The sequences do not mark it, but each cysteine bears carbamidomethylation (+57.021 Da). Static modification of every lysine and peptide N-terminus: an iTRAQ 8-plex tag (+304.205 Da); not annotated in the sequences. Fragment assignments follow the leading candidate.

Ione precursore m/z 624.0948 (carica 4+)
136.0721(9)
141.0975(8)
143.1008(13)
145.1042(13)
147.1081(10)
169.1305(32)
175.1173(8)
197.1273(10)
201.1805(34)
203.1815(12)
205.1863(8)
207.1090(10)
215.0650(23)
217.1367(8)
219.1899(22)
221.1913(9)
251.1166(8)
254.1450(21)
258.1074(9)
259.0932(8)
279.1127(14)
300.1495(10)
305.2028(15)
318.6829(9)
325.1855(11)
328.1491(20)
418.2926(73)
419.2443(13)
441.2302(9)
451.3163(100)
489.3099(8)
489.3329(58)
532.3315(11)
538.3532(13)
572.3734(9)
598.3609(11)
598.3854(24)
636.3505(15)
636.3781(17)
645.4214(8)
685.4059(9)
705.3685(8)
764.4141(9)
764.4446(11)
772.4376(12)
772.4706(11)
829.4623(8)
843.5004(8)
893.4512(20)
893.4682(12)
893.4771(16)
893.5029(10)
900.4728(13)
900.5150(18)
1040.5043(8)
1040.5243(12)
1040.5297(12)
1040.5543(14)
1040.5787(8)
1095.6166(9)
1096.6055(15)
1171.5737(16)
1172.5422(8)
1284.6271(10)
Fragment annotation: 451.3163: y1 | 598.3854: y2 | 685.4059: y3 | 772.4376: y4 | 843.5004: y5 | 900.5150: y6 | 418.2926: b1 | 489.3329: b2 | 636.3781: b3 | 764.4141: b4 | 893.4682: b5 | 1040.5297: b6 | 1171.5737: b7 | 325.1855: int. PVGA
Best hit: LAM[+15.9949]QEFMILPVGASSFK
How sure: 0.99
Other possibilities: none
Monoisotopic mass: 2492.3632 Da | Precursor mass error: -5.3 ppm | Matched intensity: 38% | Cleavages seen: 13 of 16

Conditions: Source species: Arachis hypogaea. Proteolysis was carried out with trypsin. Acquisition was done on TripleTOF 5600.